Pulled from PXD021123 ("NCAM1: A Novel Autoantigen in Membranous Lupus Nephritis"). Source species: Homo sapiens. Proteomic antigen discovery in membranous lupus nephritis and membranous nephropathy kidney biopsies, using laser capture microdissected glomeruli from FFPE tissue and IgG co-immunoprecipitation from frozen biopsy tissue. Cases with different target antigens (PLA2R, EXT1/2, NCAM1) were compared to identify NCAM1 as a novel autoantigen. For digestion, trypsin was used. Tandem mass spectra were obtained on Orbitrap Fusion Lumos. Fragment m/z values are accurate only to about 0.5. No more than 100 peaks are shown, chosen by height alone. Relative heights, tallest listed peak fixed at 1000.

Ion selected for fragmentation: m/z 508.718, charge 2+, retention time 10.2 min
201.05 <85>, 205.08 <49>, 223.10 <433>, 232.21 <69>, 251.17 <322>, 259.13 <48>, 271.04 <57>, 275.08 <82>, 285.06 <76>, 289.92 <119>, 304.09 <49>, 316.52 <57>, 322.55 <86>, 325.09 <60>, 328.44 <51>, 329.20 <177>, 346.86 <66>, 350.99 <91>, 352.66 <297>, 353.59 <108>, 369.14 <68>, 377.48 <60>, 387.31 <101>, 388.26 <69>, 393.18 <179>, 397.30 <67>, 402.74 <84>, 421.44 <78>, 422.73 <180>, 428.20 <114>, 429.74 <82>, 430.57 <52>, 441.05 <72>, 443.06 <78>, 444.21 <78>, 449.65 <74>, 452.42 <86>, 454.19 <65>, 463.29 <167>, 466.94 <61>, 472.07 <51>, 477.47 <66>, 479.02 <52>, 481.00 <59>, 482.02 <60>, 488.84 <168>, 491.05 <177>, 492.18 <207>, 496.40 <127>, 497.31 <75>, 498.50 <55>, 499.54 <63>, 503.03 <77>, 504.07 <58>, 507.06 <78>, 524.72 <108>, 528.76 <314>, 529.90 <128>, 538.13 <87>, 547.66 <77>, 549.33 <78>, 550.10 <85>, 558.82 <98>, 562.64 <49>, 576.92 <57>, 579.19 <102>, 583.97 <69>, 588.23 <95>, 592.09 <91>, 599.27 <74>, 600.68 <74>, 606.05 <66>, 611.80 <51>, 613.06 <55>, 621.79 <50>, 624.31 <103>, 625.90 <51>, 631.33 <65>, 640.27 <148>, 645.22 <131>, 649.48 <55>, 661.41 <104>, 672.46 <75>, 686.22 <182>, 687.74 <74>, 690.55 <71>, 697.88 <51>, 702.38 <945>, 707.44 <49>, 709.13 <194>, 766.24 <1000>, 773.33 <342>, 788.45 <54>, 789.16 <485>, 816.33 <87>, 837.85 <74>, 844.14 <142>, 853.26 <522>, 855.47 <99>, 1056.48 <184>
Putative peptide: YSGGC[Carbamidomethyl]VAM[Oxidation]R - secure
Elemental formula: C40H65N13O14S2 | Calculated mass: 1015.4215 Da | Protein match: Secretory phospholipase A2 receptor (PLA2R1, Q13018) | Protein positions: 613-621 | Organism: Homo sapiens | Order not shown by the fragments: G4-C5, A7-R9
Assigned peaks:
y3: 393.18
y4: 492.18
y6: 709.13
y7: 766.24
y8: 853.26
b2: 251.17
b6: 624.31
y2-H2O: 304.09
a2: 223.10